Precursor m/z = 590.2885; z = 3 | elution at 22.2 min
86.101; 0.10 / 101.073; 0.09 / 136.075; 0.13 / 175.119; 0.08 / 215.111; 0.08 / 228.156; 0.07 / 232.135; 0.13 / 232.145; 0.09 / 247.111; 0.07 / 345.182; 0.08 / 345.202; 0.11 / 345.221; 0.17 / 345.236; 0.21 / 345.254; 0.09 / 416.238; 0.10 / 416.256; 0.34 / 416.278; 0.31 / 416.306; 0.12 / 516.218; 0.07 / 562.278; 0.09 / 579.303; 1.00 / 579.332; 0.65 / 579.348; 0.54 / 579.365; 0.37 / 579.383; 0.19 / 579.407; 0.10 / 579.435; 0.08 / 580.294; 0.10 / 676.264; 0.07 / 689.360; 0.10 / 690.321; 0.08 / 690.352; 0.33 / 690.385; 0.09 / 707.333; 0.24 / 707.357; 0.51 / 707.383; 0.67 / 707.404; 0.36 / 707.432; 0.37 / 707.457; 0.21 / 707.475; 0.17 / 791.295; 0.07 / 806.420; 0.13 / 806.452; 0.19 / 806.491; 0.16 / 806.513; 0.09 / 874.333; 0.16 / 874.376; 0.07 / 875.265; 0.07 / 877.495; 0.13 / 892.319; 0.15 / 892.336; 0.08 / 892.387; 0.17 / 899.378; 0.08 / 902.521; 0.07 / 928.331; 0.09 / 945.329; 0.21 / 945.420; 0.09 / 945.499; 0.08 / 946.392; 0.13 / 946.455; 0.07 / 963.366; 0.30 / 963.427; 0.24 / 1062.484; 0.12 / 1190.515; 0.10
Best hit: LGM[+15.9949]ENDDTAVQYAIGR
Probability: 99%
Elemental formula: C73H117N21O28S; Calculated monoisotopic mass: 1767.8098 Da; Precursor mass error: +19.1 ppm; Matched intensity: 35%; Bond coverage: 10 of 15; Neutral mass: 1767.844 Da; Stretches of unproven order: L1-D6
Peak labels: immonium Q = 101.073, immonium Y = 136.075, y1 = 175.119, y2-NH3 = 215.111, y2 = 232.145, y3 = 345.221, y4 = 416.256, y5-NH3 = 562.278, y5 = 579.332, b6 = 676.264, y6-NH3 = 690.352, y6 = 707.383, b7 = 791.295, y7 = 806.452, b8-H2O = 874.333, y8 = 877.495, b8 = 892.336, b9-CH4SO = 899.378, b9-H2O = 945.329, b9 = 963.366, b11 = 1190.515

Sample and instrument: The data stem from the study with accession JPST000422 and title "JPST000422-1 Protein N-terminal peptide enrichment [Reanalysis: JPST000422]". Recorded for this sample: run type: fraction series; organism: Homo sapiens; strain: HEK293T; material: cells; extract: TrypN digest, SCX salt gradient fractionation; fraction: SCX fraction 17. Peptides were produced with trypsin as the protease. Spectra were acquired on Orbitrap Fusion Lumos.